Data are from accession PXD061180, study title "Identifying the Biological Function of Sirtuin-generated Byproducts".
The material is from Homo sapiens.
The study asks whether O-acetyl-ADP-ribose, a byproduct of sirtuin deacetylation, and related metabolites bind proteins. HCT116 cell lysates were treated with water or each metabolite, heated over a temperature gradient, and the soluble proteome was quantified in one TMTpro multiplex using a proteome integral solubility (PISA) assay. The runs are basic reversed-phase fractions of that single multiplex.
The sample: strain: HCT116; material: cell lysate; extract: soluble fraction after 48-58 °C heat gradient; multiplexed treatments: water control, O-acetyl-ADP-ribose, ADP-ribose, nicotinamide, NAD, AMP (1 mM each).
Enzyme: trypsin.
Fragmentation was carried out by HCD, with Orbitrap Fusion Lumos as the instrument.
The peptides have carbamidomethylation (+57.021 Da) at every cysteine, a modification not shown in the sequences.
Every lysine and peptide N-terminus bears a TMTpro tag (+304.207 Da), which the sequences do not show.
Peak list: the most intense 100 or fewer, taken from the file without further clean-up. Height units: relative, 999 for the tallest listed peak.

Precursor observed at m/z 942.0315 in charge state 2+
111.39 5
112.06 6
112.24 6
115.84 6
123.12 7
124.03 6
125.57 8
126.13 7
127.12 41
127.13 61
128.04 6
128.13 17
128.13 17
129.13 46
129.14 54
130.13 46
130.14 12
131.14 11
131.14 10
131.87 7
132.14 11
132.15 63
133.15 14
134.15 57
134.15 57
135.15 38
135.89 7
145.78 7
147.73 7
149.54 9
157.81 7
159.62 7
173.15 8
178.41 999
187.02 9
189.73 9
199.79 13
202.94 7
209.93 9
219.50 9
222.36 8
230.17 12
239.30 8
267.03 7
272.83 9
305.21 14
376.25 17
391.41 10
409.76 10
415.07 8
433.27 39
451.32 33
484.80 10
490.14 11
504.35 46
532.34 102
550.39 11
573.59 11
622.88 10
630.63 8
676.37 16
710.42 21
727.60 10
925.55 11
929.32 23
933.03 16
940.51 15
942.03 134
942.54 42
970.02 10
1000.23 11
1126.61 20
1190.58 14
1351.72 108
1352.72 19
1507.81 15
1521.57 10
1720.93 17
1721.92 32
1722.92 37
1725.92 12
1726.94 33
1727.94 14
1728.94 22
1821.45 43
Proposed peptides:
1) AGVPQSVTECVK: very strong
Modified residues: only the fixed ones; Error: +0.3 ppm; Explained intensity: 43%; Bond coverage: 7 of 11; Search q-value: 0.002; From protein: Poly(rC)-binding protein 1 (PCBP1, Q15365); Protein positions: 149-160; Species: Homo sapiens; Neutral mass: 1882.048 Da; Termini: one end was not made by the enzyme; Order taken from the database: P4-Q5, S6-E9
Assigned peaks: 126.13: reporter, 127.12: reporter, 127.13: reporter, 128.13: reporter, 128.13: reporter, 129.13: reporter, 129.14: reporter, 130.13: reporter, 130.14: reporter, 131.14: reporter, 131.14: reporter, 132.14: reporter, 132.15: reporter, 133.15: reporter, 134.15: reporter, 134.15: reporter, 135.15: reporter, 305.21: whole tag, 376.25: b1, 433.27: b2, 451.32: y1, 504.35: a3, 532.34: b3, 550.39: y2, 676.37: y9(2+), 710.42: y3, 925.55: b7-H2O, 933.03: p-H2O(2+), 942.03: p(2+), 942.54: p(2+) 13C, 1126.61: y7, 1351.72: y9, 1352.72: y9 13C, 1507.81: y11